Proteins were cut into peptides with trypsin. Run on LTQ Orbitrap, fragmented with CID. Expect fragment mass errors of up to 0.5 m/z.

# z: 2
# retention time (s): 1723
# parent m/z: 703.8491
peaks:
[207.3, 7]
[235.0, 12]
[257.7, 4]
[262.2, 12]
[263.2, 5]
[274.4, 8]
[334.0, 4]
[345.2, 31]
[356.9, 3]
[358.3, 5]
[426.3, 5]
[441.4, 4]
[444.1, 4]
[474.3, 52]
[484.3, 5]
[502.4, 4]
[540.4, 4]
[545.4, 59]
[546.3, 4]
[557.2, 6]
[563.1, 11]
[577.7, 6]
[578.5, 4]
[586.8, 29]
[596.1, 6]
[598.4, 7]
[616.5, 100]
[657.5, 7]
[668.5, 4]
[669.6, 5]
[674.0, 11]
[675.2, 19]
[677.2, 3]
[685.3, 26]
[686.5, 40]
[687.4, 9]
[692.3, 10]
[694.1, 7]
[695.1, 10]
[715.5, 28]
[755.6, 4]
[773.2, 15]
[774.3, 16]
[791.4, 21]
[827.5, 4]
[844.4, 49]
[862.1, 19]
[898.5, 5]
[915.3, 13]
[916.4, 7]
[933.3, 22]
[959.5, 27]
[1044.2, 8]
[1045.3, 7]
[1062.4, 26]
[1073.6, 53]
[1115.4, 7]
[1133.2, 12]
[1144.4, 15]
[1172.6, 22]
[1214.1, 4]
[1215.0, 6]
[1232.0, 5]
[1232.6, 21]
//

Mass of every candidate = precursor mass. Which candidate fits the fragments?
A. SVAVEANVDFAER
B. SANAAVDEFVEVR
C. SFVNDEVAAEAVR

C (SFVNDEVAAEAVR).

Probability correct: 0.99
Peak identities:
235.0,b2
345.2,y3
358.3,y7++
474.3,y4
545.4,y5
563.1,b5
586.8,y11++
598.4,y6-H2O
616.5,y6
675.2,b6-NH3
692.3,b6
695.1,p-H2O++
715.5,y7
774.3,b7-NH3
791.4,b7
844.4,y8
959.5,y9
1062.4,b10
1073.6,y10
1172.6,y11
1232.6,b12